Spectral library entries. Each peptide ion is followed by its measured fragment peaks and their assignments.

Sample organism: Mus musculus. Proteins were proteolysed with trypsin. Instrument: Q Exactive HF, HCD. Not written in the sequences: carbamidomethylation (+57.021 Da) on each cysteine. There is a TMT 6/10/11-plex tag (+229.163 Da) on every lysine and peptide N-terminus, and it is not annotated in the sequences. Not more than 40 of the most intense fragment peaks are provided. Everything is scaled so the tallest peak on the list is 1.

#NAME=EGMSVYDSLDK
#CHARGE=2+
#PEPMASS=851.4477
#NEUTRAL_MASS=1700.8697
120.081/0.045
173.150/0.056
175.119/0.015
176.160/0.020
177.102/0.050
183.055/0.065
186.153/0.055
188.160/0.076
205.097/0.048
218.150/0.014
230.170/1.000 [whole tag]
230.177/0.082
248.181/0.105
248.187/0.016
262.119/0.102
301.420/0.072
301.431/0.112
313.244/0.018
331.218/0.043 [a1+]
331.254/0.017
333.192/0.014
359.213/0.070 [b1+]
359.249/0.015 [y1-NH3+]
376.275/0.960 [y1+]
416.234/0.057 [b2+]
439.189/0.026
491.302/0.212 [y2+]
519.281/0.017 [a3+]
547.276/0.068 [b3+]
590.373/0.023
622.318/0.015
634.308/0.055 [b4+]
647.393/0.104
691.418/0.048 [y4+]
705.379/0.017 [a5+]
707.356/0.058
726.560/0.061
733.376/0.014 [b5+]
755.552/0.172
1011.467/0.048 [b7+]
$$$$
Match confidence: 99%

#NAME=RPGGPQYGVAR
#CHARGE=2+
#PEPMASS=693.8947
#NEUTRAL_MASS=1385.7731
136.076/0.166 [imm Y]
158.093/0.151 [y1-NH3+]
175.119/0.728 [y1+]
188.160/0.065
213.567/0.239
226.119/0.087 [int. PQ]
229.130/0.148 [y2-NH3+]
230.171/0.494 [whole tag]
246.156/0.115 [y2+]
247.197/0.062
248.181/0.517
248.187/0.062
301.422/0.061
326.182/0.089
341.249/0.144
344.249/0.849
350.195/0.084
369.245/0.228
386.271/0.305 [b1+]
398.162/0.083
402.246/0.060 [y4+]
437.215/0.141 [int. PGGPQ]
521.786/0.083 [b8++]
557.323/0.063
565.310/0.061 [y5+]
580.341/0.179 [b4-NH3+]
600.279/0.079 [int. PGGPQY]
685.382/0.232 [precursor-NH3++]
756.367/0.095
805.453/0.120 [b6-NH3+]
904.463/0.063 [y9+]
984.491/0.092 [y10-NH3+]
1001.517/1.000 [y10+]
1025.538/0.058 [b8-NH3+]
1042.562/0.111 [b8+]
1113.639/0.116
1184.675/0.170
1211.630/0.122
1214.639/0.080
1230.680/0.086
$$$$
Match confidence: 99%

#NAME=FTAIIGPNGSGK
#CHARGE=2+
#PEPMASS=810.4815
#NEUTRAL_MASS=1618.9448
136.076/0.042
175.119/0.062
176.160/0.039
188.160/0.054
230.170/1.000 [whole tag]
230.176/0.048
248.181/0.142
248.188/0.036
260.120/0.032
290.184/0.037
301.419/0.074
301.430/0.321
349.244/0.133 [a1+]
376.276/0.183 [y1+]
377.239/0.132 [b1+]
433.298/0.204 [y2+]
450.291/0.040 [a2+]
459.510/0.036
460.277/0.114 [b2-H2O+]
473.328/0.035
478.287/0.268 [b2+]
521.329/0.062 [a3+]
540.309/0.035
546.380/0.051
549.324/0.535 [b3+]
577.351/0.053 [y4+]
594.645/0.059
634.412/0.055 [a4+]
654.647/0.053
662.408/0.338 [b4+]
687.343/0.033
725.456/0.057
775.491/0.109 [b5+]
788.446/0.161 [y6+]
845.469/0.316 [y7+]
958.551/0.144 [y8+]
986.563/0.036
1022.292/0.034
1203.699/0.036
1238.144/0.033
$$$$
Match confidence: 99%

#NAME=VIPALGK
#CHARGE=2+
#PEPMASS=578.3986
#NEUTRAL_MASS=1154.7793
120.081/0.019
141.102/0.045 [int. PA-CO]
169.097/0.093 [int. PA]
173.150/0.047
175.119/0.038
175.156/0.014
176.160/0.047
186.153/0.020
188.160/0.068
211.144/0.014 [int. IP]
230.163/0.014
230.170/1.000 [whole tag]
230.177/0.085
240.892/0.019
240.929/0.015
248.181/0.083
282.181/0.042 [int. IPA]
301.243/0.436 [a1+]
301.426/0.100
313.243/0.013
321.914/0.014
323.908/0.013
328.254/0.094
329.238/0.874 [b1+]
376.275/0.120 [y1+]
414.328/0.094 [a2+]
433.297/0.240 [y2+]
442.322/0.321 [b2+]
546.382/0.161 [y3+]
556.345/0.036
559.355/0.017
560.353/0.018
610.413/0.059 [b4+]
617.419/0.076 [y4+]
696.460/0.017
714.472/0.579 [y5+]
725.543/0.020
827.555/0.092 [y6+]
997.658/0.042
1001.672/0.018
$$$$
Match confidence: 99%